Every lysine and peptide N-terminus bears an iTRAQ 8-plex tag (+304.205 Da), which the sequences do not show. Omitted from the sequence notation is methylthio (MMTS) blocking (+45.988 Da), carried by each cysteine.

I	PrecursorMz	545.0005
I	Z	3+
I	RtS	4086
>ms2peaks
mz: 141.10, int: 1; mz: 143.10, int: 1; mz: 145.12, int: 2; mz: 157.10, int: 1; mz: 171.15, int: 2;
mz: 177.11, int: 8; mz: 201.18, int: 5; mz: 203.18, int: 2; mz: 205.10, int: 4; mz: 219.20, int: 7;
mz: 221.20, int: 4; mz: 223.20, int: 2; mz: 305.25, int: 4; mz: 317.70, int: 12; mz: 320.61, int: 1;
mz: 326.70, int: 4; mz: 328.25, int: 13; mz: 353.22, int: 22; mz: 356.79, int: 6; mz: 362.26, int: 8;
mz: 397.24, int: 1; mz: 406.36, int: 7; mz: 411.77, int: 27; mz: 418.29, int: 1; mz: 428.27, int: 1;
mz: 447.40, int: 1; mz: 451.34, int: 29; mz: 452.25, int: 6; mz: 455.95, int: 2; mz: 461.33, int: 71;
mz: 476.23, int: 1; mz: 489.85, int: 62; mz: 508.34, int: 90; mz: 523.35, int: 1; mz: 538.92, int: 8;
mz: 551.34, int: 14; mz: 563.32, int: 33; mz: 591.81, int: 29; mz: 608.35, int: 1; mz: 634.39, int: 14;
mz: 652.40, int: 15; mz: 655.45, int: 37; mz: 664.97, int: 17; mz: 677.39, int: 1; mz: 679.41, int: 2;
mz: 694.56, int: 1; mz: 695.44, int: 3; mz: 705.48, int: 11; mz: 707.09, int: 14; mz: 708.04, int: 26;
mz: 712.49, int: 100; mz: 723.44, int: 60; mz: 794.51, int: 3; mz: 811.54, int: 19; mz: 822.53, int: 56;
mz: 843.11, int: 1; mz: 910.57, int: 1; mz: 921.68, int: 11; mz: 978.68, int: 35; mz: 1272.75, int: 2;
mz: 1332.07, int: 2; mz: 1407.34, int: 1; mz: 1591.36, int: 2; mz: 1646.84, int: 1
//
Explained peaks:
- 451.34: y_1
- 508.34: y_2
- 655.45: y_3
- 328.25: y_3^2+
- 712.49: y_4
- 356.79: y_4^2+
- 811.54: y_5
- 406.36: y_5^2+
- 910.57: y_6
- 551.34: b_2
- 652.40: b_3
- 326.70: b_3^2+
- 723.44: b_4
- 362.26: b_4^2+
- 822.53: b_5
- 411.77: b_5^2+
- 921.68: b_6
- 461.33: b_6^2+
- 978.68: b_7
- 489.85: b_7^2+
- 563.32: b_8^2+
- 634.39: b_3-H2O
- 705.48: b_4-H2O
- 591.81: b_9^2+ or y_9^2+
Leading candidate: FVTAVVGFGK
Conf.: near certain, 99%
Alternatives: none found
Modifications: only the fixed ones | Explained intensity: 81% | Cleavages seen: 8 of 9 | Observed mass: 1631.980 Da | Residues the ladder does not order: F1-V2

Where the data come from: The sample was obtained from Vitis vinifera. Nuclei isolated; sequential NaCl, H2SO4 and SDS nuclear protein extraction; trypsin digestion; iTRAQ 8-plex labelling; SCX fractionation into 8 master fractions; nano-LC C18 on LTQ-Orbitrap Velos with CID and HCD data-dependent acquisition. The protease used was trypsin. The spectra were recorded on LTQ Orbitrap Velos. Fragment tolerance: 0.5 m/z.